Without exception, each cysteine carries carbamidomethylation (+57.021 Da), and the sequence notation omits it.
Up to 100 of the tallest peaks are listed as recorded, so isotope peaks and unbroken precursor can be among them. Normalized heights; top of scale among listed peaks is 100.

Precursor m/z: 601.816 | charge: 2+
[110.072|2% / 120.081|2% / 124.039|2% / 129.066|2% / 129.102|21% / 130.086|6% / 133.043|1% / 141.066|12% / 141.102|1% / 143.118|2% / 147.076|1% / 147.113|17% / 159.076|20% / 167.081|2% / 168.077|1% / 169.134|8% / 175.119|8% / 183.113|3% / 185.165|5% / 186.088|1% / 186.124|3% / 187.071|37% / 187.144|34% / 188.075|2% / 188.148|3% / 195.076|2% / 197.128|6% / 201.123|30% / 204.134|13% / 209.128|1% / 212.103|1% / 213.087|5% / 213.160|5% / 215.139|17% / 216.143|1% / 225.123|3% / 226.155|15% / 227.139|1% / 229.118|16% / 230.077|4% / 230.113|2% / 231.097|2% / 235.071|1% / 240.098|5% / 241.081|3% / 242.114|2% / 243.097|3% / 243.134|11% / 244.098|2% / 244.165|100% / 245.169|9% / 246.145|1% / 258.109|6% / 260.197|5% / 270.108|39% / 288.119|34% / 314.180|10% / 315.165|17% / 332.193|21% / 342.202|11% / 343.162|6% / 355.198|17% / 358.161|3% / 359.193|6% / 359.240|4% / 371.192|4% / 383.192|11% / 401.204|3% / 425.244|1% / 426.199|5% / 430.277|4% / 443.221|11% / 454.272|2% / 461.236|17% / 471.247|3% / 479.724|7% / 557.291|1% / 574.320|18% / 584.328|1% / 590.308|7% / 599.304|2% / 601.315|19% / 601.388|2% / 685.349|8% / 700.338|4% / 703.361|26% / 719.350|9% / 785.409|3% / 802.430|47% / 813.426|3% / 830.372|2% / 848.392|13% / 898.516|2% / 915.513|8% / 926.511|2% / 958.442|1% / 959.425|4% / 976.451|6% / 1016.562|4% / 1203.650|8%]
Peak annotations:
  147.11 y1
  204.13 y2
  332.19 y3
  461.24 y4
  574.32 y5
  703.36 y6
  802.43 y7
  915.51 y8
  1016.56 y9
  187.07 b2
  288.12 b3
  401.20 b4
  129.10 y1-H2O
  130.09 y1-NH3
  186.12 y2-H2O
  314.18 y3-H2O
  315.17 y3-NH3
  443.22 y4-H2O
  557.29 y5-NH3
  685.35 y6-H2O
  785.41 y7-NH3
  270.11 b3-H2O
  383.19 b4-H2O
  159.08 a2
  185.17 internal IV-CO
  186.09 internal QG
  187.14 internal TI-CO
  197.13 internal TI-H2O
  201.12 internal VE-CO
  213.09 internal ET-H2O
  213.16 internal IV
  215.14 internal TI
  225.12 internal EI-H2O
  229.12 internal VE
  230.11 internal EQ-CO
  231.10 internal ET
  240.10 internal EQ-H2O
  243.13 internal EI
  258.11 internal EQ
  342.20 internal IVE
  371.19 internal IEQ
  471.25 internal VEIE
  188.08 b2 isotope
  188.15 internal TI-CO isotope
  216.14 internal TI isotope
Plausible peptides: {"GETIVEIEQGK": "99%"}
PTMs: none; Elemental formula: C51H87N13O20; Calculated mass: 1201.6190 Da; Bonds covered: 9 of 10; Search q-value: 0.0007; Precursor neutral mass: 1201.617 Da; Order not fixed by the main ion series: G1-E2

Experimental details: Organisms in this study: Spodoptera frugiperda and Trichoplusia ni. Sample conditions: strain: Sf21; material: cells; extract: tryptic peptides, high pH reversed-phase prefractionated; method: MaxQuant Andromeda peak list, HCD FTMS. The protease used was trypsin. Processing: isotope clusters collapsed and converted to charge 1; other peaks left as measured.